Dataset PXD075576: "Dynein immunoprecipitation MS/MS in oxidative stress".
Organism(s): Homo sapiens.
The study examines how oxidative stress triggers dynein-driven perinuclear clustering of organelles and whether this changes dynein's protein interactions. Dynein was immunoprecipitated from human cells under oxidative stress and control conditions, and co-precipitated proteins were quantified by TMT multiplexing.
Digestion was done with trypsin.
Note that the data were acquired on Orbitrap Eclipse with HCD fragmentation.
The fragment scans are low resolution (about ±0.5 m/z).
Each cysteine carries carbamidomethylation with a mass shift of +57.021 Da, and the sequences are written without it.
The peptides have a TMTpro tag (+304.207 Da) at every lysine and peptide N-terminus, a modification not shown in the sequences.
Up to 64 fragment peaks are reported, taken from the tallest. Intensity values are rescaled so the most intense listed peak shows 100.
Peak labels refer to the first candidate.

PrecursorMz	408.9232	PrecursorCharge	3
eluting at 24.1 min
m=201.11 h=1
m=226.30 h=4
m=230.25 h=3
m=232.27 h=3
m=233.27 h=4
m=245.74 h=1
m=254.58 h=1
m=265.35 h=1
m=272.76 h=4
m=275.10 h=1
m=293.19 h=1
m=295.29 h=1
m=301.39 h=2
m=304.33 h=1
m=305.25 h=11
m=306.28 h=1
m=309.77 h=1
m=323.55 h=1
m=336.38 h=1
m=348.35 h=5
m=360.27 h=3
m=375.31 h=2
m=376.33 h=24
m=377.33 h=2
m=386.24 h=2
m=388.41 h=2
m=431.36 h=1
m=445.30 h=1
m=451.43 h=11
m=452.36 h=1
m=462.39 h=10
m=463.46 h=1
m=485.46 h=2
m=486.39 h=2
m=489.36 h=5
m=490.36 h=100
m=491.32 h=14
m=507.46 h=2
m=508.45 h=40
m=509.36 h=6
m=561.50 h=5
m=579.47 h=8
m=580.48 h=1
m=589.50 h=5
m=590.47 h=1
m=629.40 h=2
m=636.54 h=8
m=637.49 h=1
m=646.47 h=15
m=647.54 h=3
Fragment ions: 451.43 is y1 +K | 226.30 is y1(2+) | 508.45 is y2 +G | 579.47 is y3 +A | 636.54 is y4 +G | 376.33 is b1 +A | 490.36 is b2 +N | 589.50 is b3 +V | 646.47 is b4 +G | 348.35 is a1 | 462.39 is a2 | 377.33 is b1 isotope | 452.36 is y1 isotope | 491.32 is b2 isotope | 509.36 is y2 isotope | 580.48 is y3 isotope | 590.47 is b3 isotope | 637.49 is y4 isotope | 647.54 is b4 isotope
Peptide: ANVGAGK (99%)
Modifications: only the fixed ones
Formula: C41[13C]14H95N11[15N]4O15
Calculated mass: 1223.7483 Da
Precursor error: -0.4 ppm
From protein: Small ribosomal subunit protein eS24 (RPS24, P62847)
Precursor neutral mass: 1223.748 Da
Residues the ladder does not order: none